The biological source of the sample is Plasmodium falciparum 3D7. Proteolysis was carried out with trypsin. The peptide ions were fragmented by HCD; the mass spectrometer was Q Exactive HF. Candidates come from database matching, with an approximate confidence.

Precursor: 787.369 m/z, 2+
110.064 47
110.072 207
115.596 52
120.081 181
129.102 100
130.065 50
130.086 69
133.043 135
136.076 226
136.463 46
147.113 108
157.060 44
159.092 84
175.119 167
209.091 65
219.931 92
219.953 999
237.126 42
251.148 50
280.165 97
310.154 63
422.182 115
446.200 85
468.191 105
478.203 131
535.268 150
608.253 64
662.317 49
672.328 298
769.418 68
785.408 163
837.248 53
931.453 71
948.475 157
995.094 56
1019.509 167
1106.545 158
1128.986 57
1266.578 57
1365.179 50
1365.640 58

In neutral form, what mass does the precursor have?
M = (m/z − 1.00728) × 2 = 1572.723 Da.

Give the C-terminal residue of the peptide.
Arginine (R).

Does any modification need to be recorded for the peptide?
Yes. Present: cyclisation to pyroglutamate on the N-terminus, carbamidomethylation on C4 and carbamidomethylation on C11.

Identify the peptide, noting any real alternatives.
[Gln->pyro-Glu]-QPVC[Carbamidomethyl]SAYLHLC[Carbamidomethyl]SR
Probability correct: 99%

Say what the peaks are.
y1 175.119, y3 422.182, y4 535.268, y5 672.328, y6 785.408, y7 948.475, y8 1019.509, y9 1106.545, y10 1266.578, y11 1365.640, b2 209.091, b4 468.191, y7-NH3 931.453, b6-H2O 608.253, a3 280.165, imm(H) 110.072, imm(C(cam)) 133.043, imm(Y) 136.076

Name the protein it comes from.
High molecular weight rhoptry protein 2 (RhopH2, C0H571), residues 230 to 242.

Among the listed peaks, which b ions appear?
b2 and b4.